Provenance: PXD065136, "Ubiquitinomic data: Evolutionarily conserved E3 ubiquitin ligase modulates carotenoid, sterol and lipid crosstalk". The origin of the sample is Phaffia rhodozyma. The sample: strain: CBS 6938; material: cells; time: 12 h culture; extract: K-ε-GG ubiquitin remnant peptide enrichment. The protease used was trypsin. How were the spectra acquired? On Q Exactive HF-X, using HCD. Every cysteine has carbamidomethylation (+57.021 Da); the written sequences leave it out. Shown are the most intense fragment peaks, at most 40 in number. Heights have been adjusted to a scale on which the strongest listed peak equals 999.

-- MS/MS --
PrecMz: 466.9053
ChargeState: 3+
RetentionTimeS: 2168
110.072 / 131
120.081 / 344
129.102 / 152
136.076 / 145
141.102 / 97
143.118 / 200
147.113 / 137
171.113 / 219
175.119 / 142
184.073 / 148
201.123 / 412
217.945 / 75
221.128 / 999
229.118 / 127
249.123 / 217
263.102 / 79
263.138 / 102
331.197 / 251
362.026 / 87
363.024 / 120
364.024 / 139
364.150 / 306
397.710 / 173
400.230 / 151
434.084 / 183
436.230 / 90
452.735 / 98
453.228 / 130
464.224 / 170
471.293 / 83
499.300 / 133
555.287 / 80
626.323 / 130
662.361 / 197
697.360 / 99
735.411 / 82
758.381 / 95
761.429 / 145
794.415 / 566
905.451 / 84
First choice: TFDLQPAASHPSK
How sure: 0.99
PTMs: none; Calculated monoisotopic mass: 1397.6939 Da; Mass error: +0.1 ppm; Intensity explained: 64%; Backbone bonds with an ion: 8 of 12; From protein: Uncharacterized conserved protein (A0A0F7SKE1); Taxon: Phaffia rhodozyma; Order taken from the database: T1-F2, L4-Q5, S9-H10, P11-S12
Peak labels:
  110.072 immonium H
  120.081 immonium F
  129.102 y1-H2O
  147.113 y1
  201.123 int. DL-CO
  221.128 a2
  229.118 int. DL
  249.123 b2
  263.102 int. FD
  331.197 y3
  364.150 b3
  397.710 y8^2
  452.735 y9-H2O^2
  453.228 y9-NH3^2
  464.224 int. PAASH
  555.287 y5
  626.323 y6
  697.360 y7
  794.415 y8
  905.451 y9-NH3